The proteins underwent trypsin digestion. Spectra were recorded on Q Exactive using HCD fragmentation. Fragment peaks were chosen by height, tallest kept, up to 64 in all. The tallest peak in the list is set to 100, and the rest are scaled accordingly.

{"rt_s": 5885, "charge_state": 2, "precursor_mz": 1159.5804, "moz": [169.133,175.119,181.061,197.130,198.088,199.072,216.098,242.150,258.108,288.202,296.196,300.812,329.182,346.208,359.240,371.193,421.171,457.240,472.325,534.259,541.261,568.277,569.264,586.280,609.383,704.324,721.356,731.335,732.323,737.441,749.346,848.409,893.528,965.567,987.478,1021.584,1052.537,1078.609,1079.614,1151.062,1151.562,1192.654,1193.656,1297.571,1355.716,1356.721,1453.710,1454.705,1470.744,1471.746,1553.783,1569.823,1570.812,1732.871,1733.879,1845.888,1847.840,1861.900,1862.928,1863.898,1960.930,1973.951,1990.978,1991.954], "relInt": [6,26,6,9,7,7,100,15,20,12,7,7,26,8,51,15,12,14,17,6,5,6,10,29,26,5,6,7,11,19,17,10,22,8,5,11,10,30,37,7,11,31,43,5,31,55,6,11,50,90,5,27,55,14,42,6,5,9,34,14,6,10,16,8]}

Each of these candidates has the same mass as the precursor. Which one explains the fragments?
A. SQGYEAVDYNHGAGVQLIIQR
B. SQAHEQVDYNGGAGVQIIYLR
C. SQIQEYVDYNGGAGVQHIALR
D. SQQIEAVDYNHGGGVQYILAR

(C)
Ion types: b and y; matched: 2 for A, 3 for B, 21 for C and 8 for D.

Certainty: almost certain, 99%
Explained peaks:
y1+: 175.119
y2+: 288.202
y3+: 359.240
y4+: 472.325
y5+: 609.383
y6+: 737.441
y8+: 893.528
y10+: 1021.584
y11+: 1078.609
y12+: 1192.654
y13+: 1355.716
y14+: 1470.744
y15+: 1569.823
y16+: 1732.871
b2+: 216.098
b3+: 329.182
b4+: 457.240
b5+: 586.280
b6+: 749.346
b7+: 848.409
b11+: 1297.571
y14-NH3+: 1453.710
b2-H2O+: 198.088
b2-NH3+: 199.072
b5-H2O+: 568.277
b6-H2O+: 731.335
b6-NH3+: 732.323
prec-NH3++: 1151.062
internal-QI: 242.150
internal-QE: 258.108
internal-IQE: 371.193
internal-QEY: 421.171
internal-IQEY: 534.259
y11+ 13C: 1079.614
prec-NH3++ 13C: 1151.562
y12+ 13C: 1193.656